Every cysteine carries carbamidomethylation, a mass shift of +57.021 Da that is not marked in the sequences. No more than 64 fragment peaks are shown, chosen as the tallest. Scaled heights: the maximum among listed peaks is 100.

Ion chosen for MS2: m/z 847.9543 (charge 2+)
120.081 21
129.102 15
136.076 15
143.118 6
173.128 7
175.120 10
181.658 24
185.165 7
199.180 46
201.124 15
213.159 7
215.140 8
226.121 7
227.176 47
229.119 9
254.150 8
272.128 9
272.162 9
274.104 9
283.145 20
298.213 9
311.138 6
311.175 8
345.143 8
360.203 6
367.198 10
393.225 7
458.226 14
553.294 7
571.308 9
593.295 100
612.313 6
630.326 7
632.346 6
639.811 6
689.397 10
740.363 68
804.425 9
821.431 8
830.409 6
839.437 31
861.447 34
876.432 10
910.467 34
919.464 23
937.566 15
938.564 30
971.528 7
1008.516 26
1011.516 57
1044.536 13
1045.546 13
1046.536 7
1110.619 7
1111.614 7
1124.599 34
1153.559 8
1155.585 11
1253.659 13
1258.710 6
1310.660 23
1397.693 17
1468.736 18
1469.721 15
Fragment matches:
- y3 +GYK, 367.198
- y5 +PE, 593.295
- y6 +F, 740.363
- y7 +V, 839.437
- y8 +A, 910.467
- y9 +T, 1011.516
- y10 +L, 1124.599
- y12 +GE, 1310.660
- y13 +S, 1397.693
- y14 +A, 1468.736
- b2 +LL, 227.176
- b3 +A, 298.213
- b6 +SGE, 571.308
- y1-H2O, 129.102
- b6-H2O, 553.294
- a2, 199.180
- internal LT, 215.140
- internal LAS-H2O, 254.150
- internal LAS, 272.162
- internal SGE, 274.104
- internal ASGE, 345.143
- imm F, 120.081
- imm Y, 136.076
Best candidate: LLASGELTAVFPEGYK (near certain, 99%)
PTMs: none
Chemical formula: C79H123N17O24
Error: +0.8 ppm
Bond coverage: 10 of 15
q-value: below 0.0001
Taxon: Mycobacterium tuberculosis
Order taken from the database: G5-E6, P12-E13, G14-K16
Looks chimeric with: FYDDFFGDATTAGIR (2+, m/z 848.39): y1 175.120, b2 311.138, y7 689.397, y8 804.425, y9 861.447, y10 1008.516, y11 1155.585

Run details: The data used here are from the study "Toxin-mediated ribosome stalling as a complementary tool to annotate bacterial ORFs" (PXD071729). This one is from Mycobacterium tuberculosis H37Rv. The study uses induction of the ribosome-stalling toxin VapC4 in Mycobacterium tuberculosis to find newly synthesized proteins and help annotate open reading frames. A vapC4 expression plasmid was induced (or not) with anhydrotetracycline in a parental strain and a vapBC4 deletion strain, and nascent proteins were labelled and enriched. For digestion, trypsin was used. MS/MS acquired on Orbitrap Eclipse.